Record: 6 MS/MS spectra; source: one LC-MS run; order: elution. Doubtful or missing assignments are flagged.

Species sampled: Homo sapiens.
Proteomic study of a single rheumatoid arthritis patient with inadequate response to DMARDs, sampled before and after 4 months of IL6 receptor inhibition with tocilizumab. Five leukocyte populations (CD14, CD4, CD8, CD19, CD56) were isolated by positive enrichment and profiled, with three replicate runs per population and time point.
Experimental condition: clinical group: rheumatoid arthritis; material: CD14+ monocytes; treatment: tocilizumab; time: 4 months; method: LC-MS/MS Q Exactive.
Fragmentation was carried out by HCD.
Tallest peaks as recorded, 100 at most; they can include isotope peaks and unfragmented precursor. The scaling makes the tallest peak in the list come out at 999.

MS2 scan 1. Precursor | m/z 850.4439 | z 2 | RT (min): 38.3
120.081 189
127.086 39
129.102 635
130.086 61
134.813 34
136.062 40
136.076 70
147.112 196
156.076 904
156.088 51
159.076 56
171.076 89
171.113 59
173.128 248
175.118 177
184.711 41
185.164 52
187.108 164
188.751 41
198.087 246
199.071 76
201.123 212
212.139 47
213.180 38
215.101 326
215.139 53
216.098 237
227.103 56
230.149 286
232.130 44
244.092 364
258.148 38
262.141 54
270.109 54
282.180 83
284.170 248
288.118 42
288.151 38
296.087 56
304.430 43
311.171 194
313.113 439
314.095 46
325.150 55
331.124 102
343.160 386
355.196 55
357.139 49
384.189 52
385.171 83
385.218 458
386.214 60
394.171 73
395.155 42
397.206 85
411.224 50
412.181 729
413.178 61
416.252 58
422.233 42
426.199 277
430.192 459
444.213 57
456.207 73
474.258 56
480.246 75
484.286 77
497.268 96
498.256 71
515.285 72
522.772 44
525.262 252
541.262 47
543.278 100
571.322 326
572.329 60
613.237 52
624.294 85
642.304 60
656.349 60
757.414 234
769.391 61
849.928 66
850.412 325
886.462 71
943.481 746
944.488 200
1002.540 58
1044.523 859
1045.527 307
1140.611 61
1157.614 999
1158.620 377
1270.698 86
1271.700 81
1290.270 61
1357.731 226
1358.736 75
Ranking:
- VDQSILTGESVSVTKH (confidence 0.99)
Precursor error: -3.3 ppm | Explained intensity: 71% | Protein match: Sarcoplasmic/endoplasmic reticulum calcium ATPase 3 (ATP2A3, Q93084) | Organism: Homo sapiens
Peak annotations: y1 at 156.076 | y2 at 284.170 | y3 at 385.218 | y4 at 484.286 | y5 at 571.322 | y8 at 886.462 | y10 at 1044.523 | y10++ at 522.772 | y11 at 1157.614 | y12 at 1270.698 | y13 at 1357.731 | b2 at 215.101 | b3 at 343.160 | b4 at 430.192 | b5 at 543.278 | b6 at 656.349 | b7 at 757.414 | b9 at 943.481 | b3-H2O at 325.150 | b4-H2O at 412.181 | b5-H2O at 525.262 | a2 at 187.108 | a5 at 515.285 | int. TG at 159.076 | int. SI-CO at 173.128 | int. QS-H2O at 198.087 | int. SI at 201.123 | int. TK-H2O at 212.139 | int. LT at 215.139 | int. QS at 216.098 | int. TK at 230.149 | int. DQ at 244.092 | int. TGE-H2O at 270.109 | int. TGE at 288.118 | int. DQS-H2O at 313.113 | int. DQS at 331.124 | int. SVTK at 416.252 | y5 isotope at 572.329 | b9 isotope at 944.488 | y10 isotope at 1045.527 | y11 isotope at 1158.620 | y12 isotope at 1271.700 | y13 isotope at 1358.736

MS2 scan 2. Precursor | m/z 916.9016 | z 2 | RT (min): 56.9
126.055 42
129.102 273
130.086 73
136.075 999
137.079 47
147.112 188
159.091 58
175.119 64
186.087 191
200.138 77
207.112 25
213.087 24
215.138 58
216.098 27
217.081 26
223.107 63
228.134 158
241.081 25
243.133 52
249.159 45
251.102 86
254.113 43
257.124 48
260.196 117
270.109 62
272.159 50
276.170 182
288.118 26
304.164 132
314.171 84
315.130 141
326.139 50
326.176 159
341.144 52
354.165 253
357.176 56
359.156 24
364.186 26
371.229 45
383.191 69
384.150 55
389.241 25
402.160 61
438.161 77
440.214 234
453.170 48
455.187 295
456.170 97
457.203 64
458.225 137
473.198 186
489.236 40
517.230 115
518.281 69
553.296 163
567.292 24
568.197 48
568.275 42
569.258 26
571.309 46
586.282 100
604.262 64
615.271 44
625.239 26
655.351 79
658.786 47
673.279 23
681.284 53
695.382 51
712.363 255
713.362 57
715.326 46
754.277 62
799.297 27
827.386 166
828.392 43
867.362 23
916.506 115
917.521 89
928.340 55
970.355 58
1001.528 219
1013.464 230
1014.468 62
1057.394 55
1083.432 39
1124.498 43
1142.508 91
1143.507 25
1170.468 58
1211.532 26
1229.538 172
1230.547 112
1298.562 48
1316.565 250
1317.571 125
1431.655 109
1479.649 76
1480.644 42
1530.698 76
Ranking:
- [-17.0265]-QEIYSSEWDGHEELK (confidence 0.99)
Precursor error: -0.8 ppm | Explained intensity: 52% | Protein match: Bridging integrator 2 (BIN2, Q9UBW5) | Organism: Homo sapiens
Peak annotations: y1 at 147.112 | y2 at 260.196 | y3 at 389.241 | y4 at 518.281 | y6 at 712.363 | y7 at 827.386 | y8 at 1013.464 | y9 at 1142.508 | y10 at 1229.538 | y10++ at 615.271 | y11 at 1316.565 | y11++ at 658.786 | y12 at 1479.649 | b2 at 241.081 | b3 at 354.165 | b4 at 517.230 | b5 at 604.262 | y1-H2O at 129.102 | y1-NH3 at 130.086 | y3-H2O at 371.229 | y9-H2O at 1124.498 | y10-H2O at 1211.532 | y11-H2O at 1298.562 | b6-H2O at 673.279 | a2 at 213.087 | a3 at 326.176 | a4 at 489.236 | int. EI-CO at 215.138 | int. SE at 217.081 | int. YS-CO at 223.107 | int. EI at 243.133 | int. YS at 251.102 | int. IYS at 364.186 | int. GHEE at 453.170 | imm Y at 136.075 | imm W at 159.091 | imm Y isotope at 137.079 | y6 isotope at 713.362 | y7 isotope at 828.392 | y8 isotope at 1014.468 | y9 isotope at 1143.507 | y10 isotope at 1230.547 | y11 isotope at 1317.571 | y12 isotope at 1480.644

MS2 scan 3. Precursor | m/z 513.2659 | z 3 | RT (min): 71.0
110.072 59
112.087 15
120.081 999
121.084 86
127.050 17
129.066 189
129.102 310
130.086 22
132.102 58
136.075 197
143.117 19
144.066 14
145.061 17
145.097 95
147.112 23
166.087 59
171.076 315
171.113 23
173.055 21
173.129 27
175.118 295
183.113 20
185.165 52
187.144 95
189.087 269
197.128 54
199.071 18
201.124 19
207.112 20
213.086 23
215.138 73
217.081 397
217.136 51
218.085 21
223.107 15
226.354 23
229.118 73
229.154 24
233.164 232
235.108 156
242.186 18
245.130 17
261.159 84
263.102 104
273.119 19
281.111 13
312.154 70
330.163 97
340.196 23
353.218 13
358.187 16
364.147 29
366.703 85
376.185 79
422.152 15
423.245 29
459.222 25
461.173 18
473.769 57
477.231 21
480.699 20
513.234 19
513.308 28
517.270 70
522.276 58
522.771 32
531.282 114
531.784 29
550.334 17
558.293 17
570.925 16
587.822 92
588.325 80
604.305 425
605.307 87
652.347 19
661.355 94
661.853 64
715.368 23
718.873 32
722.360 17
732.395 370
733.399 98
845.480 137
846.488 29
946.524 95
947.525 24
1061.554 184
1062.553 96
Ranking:
- TDFLDTIKSNLDR (confidence 0.99)
Precursor error: -1.6 ppm | Explained intensity: 75% | Protein match: Isocitrate dehydrogenase [NADP], mitochondrial (IDH2, P48735) | Organism: Homo sapiens
Peak annotations: y1 at 175.118 | y4 at 517.270 | y5 at 604.305 | y6 at 732.395 | y6++ at 366.703 | y7 at 845.480 | y7++ at 423.245 | y8 at 946.524 | y8++ at 473.769 | y9 at 1061.554 | y9++ at 531.282 | y10++ at 587.822 | y11++ at 661.355 | y12++ at 718.873 | b2 at 217.081 | b3 at 364.147 | b4 at 477.231 | y2-NH3 at 273.119 | y6-NH3 at 715.368 | y6-NH3++ at 358.187 | y9-H2O++ at 522.276 | y9-NH3++ at 522.771 | y11-H2O++ at 652.347 | b2-H2O at 199.071 | b4-H2O at 459.222 | a2 at 189.087 | int. TI-CO at 187.144 | int. TI-H2O at 197.128 | int. LD-CO at 201.124 | int. TI at 215.138 | int. LD at 229.118 | int. FL-CO at 233.164 | int. DF-CO at 235.108 | int. IK at 242.186 | int. FL at 261.159 | int. DF at 263.102 | int. LDT-H2O at 312.154 | int. LDT at 330.163 | int. DFL at 376.185 | imm R-NH3 at 112.087 | imm F at 120.081 | imm F isotope at 121.084 | b2 isotope at 218.085 | y9++ isotope at 531.784 | y10++ isotope at 588.325 | y5 isotope at 605.307 | y11++ isotope at 661.853 | y6 isotope at 733.399 | y7 isotope at 846.488 | y8 isotope at 947.525 | y9 isotope at 1062.553

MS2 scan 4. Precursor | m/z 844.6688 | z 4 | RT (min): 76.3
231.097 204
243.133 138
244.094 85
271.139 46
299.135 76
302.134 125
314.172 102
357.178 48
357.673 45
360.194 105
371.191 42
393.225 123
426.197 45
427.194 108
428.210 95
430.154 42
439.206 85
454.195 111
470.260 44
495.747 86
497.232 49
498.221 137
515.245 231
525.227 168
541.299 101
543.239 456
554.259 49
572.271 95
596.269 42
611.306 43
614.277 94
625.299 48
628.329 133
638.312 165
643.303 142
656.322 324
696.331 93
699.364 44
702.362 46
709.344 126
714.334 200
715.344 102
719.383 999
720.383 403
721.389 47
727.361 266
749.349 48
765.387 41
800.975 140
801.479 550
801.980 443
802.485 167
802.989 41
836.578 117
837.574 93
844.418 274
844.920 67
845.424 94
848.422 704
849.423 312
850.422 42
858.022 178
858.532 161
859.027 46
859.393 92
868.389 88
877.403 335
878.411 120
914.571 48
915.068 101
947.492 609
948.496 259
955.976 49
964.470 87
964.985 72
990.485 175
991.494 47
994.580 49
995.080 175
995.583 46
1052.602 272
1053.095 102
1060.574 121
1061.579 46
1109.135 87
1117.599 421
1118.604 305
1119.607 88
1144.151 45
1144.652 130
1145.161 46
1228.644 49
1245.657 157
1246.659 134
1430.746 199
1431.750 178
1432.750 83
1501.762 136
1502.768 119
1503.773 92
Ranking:
- TEAAAQAAYLVGVSDPNSQAGQQGLVEPTQFAR as its M+1 isotope (confidence 0.85)
- something unlisted (confidence 0.15)
Explained intensity: 55% | Protein match: Talin-1 (TLN1, Q9Y490) | Organism: Homo sapiens
Peak annotations: y3 at 393.225 | y6 at 719.383 | y6++ at 360.194 | y7 at 848.422 | y8 at 947.492 | y9 at 1060.574 | y10 at 1117.599 | y13 at 1430.746 | y14 at 1501.762 | y18++ at 964.470 | b2 at 231.097 | b3 at 302.134 | b6 at 572.271 | b7 at 643.303 | b8 at 714.334 | b9 at 877.403 | b10 at 990.485 | b13 at 1245.657 | y6-NH3 at 702.362 | y11-NH3 at 1228.644 | y18-NH3++ at 955.976 | b5-H2O at 426.197 | b6-H2O at 554.259 | b7-H2O at 625.299 | b8-H2O at 696.331 | b9-H2O at 859.393 | precursor++++ at 844.418 | int. AAQ at 271.139 | int. PNS at 299.135 | int. PNSQ at 427.194 | b8 isotope at 715.344 | y6 isotope at 720.383 | y6 2nd isotope at 721.389 | y7 isotope at 849.423 | y7 2nd isotope at 850.422 | b9 isotope at 878.411 | y8 isotope at 948.496 | b10 isotope at 991.494 | y9 isotope at 1061.579 | y10 isotope at 1118.604 | y10 2nd isotope at 1119.607 | b13 isotope at 1246.659 | y13 isotope at 1431.750 | y13 2nd isotope at 1432.750 | y14 isotope at 1502.768 | y14 2nd isotope at 1503.773

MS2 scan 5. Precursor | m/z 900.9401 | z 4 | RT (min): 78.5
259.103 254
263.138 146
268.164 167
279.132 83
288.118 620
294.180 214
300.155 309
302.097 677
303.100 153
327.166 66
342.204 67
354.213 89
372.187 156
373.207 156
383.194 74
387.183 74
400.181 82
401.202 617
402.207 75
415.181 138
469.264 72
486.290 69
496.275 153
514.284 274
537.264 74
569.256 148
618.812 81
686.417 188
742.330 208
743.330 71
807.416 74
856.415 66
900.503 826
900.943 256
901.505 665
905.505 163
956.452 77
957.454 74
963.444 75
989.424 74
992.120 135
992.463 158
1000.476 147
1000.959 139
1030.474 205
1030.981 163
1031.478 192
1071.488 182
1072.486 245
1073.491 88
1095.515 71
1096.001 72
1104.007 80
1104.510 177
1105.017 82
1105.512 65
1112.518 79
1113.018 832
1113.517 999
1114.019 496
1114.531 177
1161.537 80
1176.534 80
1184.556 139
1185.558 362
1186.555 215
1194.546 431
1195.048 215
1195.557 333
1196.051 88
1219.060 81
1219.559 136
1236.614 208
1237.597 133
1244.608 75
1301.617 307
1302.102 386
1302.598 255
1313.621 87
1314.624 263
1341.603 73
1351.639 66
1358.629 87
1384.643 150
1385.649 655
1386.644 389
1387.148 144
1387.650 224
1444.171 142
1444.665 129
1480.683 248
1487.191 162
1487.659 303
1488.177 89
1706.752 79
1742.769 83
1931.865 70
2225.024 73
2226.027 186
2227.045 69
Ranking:
- ITADLLSNGIDVYPQKEFDEDSEDRLVNEKF as its M+1 isotope (confidence 0.80)
- ITADLLSN[+0.9840]GIDVYPQKEFDEDSEDRLVNEKF (confidence 0.10)
The extra dalton could be deamidation or an isotope peak.
Protein match: Septin-9 (SEPTIN9, Q9UHD8) | Organism: Homo sapiens
Peak annotations (best match): y2 at 294.180 | y4 at 537.264 | y7 at 905.505 | y10 at 1236.614 | y10++ at 618.812 | y11 at 1351.639 | y12 at 1480.683 | y14 at 1742.769 | y18 at 2225.024 | y18++ at 1113.018 | y19++ at 1194.546 | y25++ at 1487.191 | b4 at 401.202 | b5 at 514.284 | y18-H2O++ at 1104.007 | y18-NH3++ at 1104.510 | y19-H2O++ at 1185.558 | b3-H2O at 268.164 | b4-H2O at 383.194 | b5-H2O at 496.275 | a4 at 373.207 | a5 at 486.290 | int. SNG at 259.103 | int. TAD at 288.118 | int. ADL at 300.155 | int. PQK at 354.213 | int. NEK at 372.187 | int. NGID at 400.181 | b4 isotope at 402.207 | y18-NH3++ isotope at 1105.017 | y18-NH3++ 2nd isotope at 1105.512 | y18++ isotope at 1113.517 | y18++ 2nd isotope at 1114.019 | y19++ isotope at 1195.048 | y19++ 2nd isotope at 1195.557 | y19++ 3rd isotope at 1196.051 | y18 isotope at 2226.027 | y18 2nd isotope at 2227.045
Looks chimeric with: DDAIAELDTLSEESYK (2+), giving b3 at 302.097 | b4 at 415.181 | y8 at 956.452 | y10 at 1184.556 | y12 at 1384.643

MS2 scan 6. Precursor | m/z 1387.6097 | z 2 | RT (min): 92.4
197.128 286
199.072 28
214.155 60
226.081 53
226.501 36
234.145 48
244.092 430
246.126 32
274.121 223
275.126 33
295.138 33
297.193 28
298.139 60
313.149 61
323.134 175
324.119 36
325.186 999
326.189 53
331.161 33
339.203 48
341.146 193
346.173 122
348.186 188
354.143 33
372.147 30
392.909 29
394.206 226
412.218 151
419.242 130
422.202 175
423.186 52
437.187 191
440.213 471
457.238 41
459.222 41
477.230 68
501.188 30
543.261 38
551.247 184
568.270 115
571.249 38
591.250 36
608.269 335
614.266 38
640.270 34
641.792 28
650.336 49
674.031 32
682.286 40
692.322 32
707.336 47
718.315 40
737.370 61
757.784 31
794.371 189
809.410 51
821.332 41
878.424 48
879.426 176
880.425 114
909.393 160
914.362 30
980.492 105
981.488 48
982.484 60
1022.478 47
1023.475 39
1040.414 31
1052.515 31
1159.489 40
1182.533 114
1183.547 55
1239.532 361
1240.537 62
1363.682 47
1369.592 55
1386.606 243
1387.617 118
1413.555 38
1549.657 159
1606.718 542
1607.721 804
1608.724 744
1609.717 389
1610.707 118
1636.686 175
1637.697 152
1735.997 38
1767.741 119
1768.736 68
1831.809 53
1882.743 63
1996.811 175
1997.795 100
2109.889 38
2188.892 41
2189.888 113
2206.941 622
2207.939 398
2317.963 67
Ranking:
- ENPVQPINDMSYFGC[+57.0215]LDSVMENSK (confidence 0.99)
Precursor error: +0.5 ppm | Explained intensity: 58% | Protein match: Talin-1 (TLN1, Q9Y490) | Organism: Homo sapiens
Peak annotations: y2 at 234.145 | y3 at 348.186 | y4 at 477.230 | y5 at 608.269 | y6 at 707.336 | y7 at 794.371 | y8 at 909.393 | y9 at 1022.478 | y11 at 1239.532 | y13 at 1549.657 | y14 at 1636.686 | y15 at 1767.741 | y16 at 1882.743 | y17 at 1996.811 | y18 at 2109.889 | y19 at 2206.941 | b2 at 244.092 | b3 at 341.146 | b4 at 440.213 | b5 at 568.270 | y3-NH3 at 331.161 | y4-H2O at 459.222 | y5-NH3 at 591.250 | y12-NH3 at 1369.592 | y19-NH3 at 2189.888 | y20-NH3 at 2317.963 | y20-NH3++ at 1159.489 | b2-H2O at 226.081 | b3-H2O at 323.134 | b3-NH3 at 324.119 | b4-H2O at 422.202 | b4-NH3 at 423.186 | b5-NH3 at 551.247 | a3 at 313.149 | a4 at 412.218 | int. PV at 197.128 | int. C[+57.0215]L-CO at 246.126 | int. C[+57.0215]L at 274.121 | int. PVQ at 325.186 | int. QPI at 339.203 | int. PINDM at 571.249 | int. C[+57.0215]L isotope at 275.126 | int. PVQ isotope at 326.189 | y9 isotope at 1023.475 | y11 isotope at 1240.537 | y14 isotope at 1637.697 | y15 isotope at 1768.736 | y19 isotope at 2207.939